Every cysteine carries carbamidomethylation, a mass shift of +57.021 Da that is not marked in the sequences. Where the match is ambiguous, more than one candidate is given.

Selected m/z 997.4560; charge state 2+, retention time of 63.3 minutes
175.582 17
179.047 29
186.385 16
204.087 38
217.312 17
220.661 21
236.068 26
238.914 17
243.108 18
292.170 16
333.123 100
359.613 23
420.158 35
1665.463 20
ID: GNAITGEYQPIDTLTSPGC
Confidence: 90%
Competing matches: nothing close
Mods: only the fixed ones
Molecular formula: C84H132N22O32S
Precursor mass error: -6.2 ppm
Intensity explained: 53%
Bond coverage: 5 of 18
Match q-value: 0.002
Species: Aspergillus oryzae
Observed mass: 1992.897 Da
Cleavage: one end was not made by the enzyme
Residues whose order the peaks leave open: G1-A3, I4-T15
Marked peaks:
179.047 y1
236.068 y2
243.108 b3
333.123 y3
420.158 y4

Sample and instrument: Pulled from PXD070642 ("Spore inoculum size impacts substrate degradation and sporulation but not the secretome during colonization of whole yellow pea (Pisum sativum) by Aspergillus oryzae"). Organisms in this study: Lathyrus oleraceus and Aspergillus oryzae RIB40. The study asks how spore inoculum size affects solid-state fermentation of whole yellow pea by Aspergillus oryzae, grown for 7 days. Aqueous extracts of colonized peas from different inoculum sizes were compared by secretome proteomics, alongside enzyme assays, colonization, biomass loss and sporulation. Digestion enzyme: trypsin. Instrument used: Orbitrap Exploris 480.